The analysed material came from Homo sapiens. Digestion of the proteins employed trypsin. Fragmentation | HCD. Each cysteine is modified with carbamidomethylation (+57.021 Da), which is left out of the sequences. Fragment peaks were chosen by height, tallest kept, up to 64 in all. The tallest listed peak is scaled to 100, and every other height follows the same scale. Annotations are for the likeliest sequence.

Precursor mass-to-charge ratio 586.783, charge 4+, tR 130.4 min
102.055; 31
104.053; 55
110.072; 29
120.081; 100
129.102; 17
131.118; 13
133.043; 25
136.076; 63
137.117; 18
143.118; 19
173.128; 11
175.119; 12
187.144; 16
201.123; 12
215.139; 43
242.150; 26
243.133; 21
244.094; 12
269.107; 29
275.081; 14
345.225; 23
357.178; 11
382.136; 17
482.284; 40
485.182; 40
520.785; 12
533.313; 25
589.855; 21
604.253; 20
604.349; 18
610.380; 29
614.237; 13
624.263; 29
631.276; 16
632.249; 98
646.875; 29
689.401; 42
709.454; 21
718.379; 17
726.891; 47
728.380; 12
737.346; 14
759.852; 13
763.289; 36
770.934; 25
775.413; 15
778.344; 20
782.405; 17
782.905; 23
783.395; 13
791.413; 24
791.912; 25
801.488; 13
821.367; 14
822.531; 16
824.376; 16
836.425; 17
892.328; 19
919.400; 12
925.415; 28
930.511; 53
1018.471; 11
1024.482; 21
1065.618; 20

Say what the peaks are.
y1 (175.12) | y3 (345.23) | y4 (482.28) | y5 (610.38) | y6 (709.45) | y7 (822.53) | y9 (1065.62) | y9²⁺ (533.31) | y10²⁺ (589.86) | y11²⁺ (646.88) | y12²⁺ (726.89) | y13²⁺ (791.41) | b2 (269.11) | b4 (485.18) | b5 (632.25) | b6 (763.29) | b7 (892.33) | y12-NH3²⁺ (718.38) | y13-H2O²⁺ (782.41) | y13-NH3²⁺ (782.91) | b5-H2O (614.24) | a5 (604.25) | internal EL-CO (215.14) | internal EL (243.13) | internal NE (244.09) | internal CN (275.08) | internal LNE (357.18) | imm(E) (102.06) | imm(M) (104.05) | imm(H) (110.07) | imm(F) (120.08) | imm(C(cam)) (133.04) | y13²⁺ iso1 (791.91)

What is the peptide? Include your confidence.
HMSEFMECNLNELVKHGLR, probability 99%

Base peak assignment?
m/z 120.081 = imm(F); the immonium ion of phenylalanine.

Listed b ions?
b2, b4, b5, b6 and b7.

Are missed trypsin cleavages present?
1 missed: after K15.

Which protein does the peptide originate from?
Proteasome subunit alpha type-1 (PSMA1, P25786), residues 175 to 193.